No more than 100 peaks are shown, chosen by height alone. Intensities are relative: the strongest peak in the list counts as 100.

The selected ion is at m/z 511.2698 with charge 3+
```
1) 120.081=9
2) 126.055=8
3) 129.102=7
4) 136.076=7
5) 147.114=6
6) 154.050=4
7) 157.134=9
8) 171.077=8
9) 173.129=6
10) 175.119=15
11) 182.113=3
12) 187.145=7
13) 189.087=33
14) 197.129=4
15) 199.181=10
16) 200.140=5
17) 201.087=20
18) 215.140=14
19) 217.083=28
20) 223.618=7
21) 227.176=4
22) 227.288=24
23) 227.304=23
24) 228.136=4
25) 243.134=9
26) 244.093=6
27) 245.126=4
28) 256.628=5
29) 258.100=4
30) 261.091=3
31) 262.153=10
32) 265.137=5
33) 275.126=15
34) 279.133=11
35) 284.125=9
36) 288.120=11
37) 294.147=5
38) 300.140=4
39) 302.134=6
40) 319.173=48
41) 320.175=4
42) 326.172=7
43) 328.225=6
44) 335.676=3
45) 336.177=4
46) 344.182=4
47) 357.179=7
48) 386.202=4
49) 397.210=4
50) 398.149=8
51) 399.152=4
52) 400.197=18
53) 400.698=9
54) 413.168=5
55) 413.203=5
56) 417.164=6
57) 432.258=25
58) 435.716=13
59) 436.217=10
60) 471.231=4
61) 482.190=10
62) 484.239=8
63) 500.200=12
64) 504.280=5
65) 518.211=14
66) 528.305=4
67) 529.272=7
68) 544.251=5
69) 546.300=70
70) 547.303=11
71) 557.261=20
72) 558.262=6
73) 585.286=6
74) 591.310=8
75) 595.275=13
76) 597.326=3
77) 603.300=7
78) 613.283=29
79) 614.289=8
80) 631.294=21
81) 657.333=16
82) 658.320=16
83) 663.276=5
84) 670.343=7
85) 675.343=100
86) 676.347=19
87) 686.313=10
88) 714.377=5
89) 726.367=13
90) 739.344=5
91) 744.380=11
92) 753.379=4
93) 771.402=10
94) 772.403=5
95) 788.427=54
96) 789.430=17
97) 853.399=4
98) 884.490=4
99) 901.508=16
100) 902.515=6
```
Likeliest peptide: SEAETLLIENLGSR (prob. 0.99)
Modified residues: none; Monoisotopic mass: 1530.7890 Da; Precursor error: -0.9 ppm; Matched intensity: 67%; Bond coverage: 12 of 13; Observed mass: 1530.788 Da; Stretches of unproven order: S1-E2
Explained peaks:
y1: 175.12
int. TL-28: 187.15
a2: 189.09
int. TL-18: 197.13
int. LL-28: 199.18
int. NL-28: 200.14
int. EA: 201.09
int. TL: 215.14
b2: 217.08
int. LL: 227.18
int. NL: 228.14
int. IE: 243.13
int. EN: 244.09
y2-17: 245.13
y2: 262.15
int. AET-18: 284.13
b3: 288.12
int. AET: 302.13
y3: 319.17
y3 iso1: 320.18
int. ETL-18: 326.17
int. TLL: 328.23
int. ETL: 344.18
int. IEN: 357.18
y7-17^2+: 386.20
b4: 417.16
y4: 432.26
b5-18: 500.20
b5: 518.21
y5-17: 529.27
y5: 546.30
y5 iso1: 547.30
a6: 603.30
b6-18: 613.28
b6-18 iso1: 614.29
b6: 631.29
y6-18: 657.33
y6-17: 658.32
y6: 675.34
y6 iso1: 676.35
y13-17^2+: 714.38
b7-18: 726.37
b7: 744.38
y7-17: 771.40
y7-17 iso1: 772.40
y7: 788.43
y7 iso1: 789.43
y8-17: 884.49
y8: 901.51
y8 iso1: 902.52

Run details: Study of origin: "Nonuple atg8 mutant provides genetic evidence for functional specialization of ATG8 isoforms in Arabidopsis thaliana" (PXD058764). Sample: Arabidopsis thaliana. The sample: strain: Col-0; material: seedlings, 7-day-old; extract: streptavidin pull-down of biotinylated proteins, on-bead trypsin digest. Digestion was done with trypsin. These are HCD spectra acquired on Orbitrap Exploris 480.